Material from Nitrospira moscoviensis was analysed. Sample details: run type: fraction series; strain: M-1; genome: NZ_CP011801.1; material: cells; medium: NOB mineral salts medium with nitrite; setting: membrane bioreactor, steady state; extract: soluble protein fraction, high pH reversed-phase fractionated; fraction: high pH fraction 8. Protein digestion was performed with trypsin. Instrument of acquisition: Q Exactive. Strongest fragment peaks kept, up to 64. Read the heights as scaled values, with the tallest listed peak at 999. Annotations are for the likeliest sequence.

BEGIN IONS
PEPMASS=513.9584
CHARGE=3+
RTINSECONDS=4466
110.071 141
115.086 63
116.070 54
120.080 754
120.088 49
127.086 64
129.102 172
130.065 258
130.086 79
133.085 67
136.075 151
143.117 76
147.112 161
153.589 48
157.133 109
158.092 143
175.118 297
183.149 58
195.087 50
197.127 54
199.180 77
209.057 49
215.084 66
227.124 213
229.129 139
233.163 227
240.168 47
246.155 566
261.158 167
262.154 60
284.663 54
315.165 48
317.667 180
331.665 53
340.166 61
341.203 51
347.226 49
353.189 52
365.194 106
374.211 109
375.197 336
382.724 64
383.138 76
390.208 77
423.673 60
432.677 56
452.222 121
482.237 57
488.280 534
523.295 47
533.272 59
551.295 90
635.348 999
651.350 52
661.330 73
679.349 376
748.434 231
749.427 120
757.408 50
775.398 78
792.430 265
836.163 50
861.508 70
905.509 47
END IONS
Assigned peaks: 175.118: y1 +R | 246.155: y2 +A | 375.197: y3 +E | 488.280: y4 +L | 635.348: y5 +F | 748.434: y6 +L | 861.508: y7 +L | 365.194: b4 | 452.222: b5 +S | 551.295: b6 +V | 679.349: b7 +Q | 792.430: b8 +L | 905.509: b9 +L | 158.092: y1-17 | 229.129: y2-17 | 661.330: b7-18 | 331.665: b7-17^2+ | 775.398: b8-17 | 143.117: a2 | 523.295: a6 | 651.350: a7 | 195.087: internal-GH | 233.163: internal-LF-28 | 261.158: internal-LF | 315.165: internal-SVQ | 110.071: imm. H | 120.080: imm. F
Candidate sequences:
1. GLGHSVQLLFLEAR (almost certain)
PTMs: none; Molecular formula: C70H114N20O19; Mass error: -2.3 ppm; Matched intensity: 66%; Backbone bonds with an ion: 10 of 13; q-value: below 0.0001; Organism: Nitrospira moscoviensis; Order not shown by the fragments: G1-H4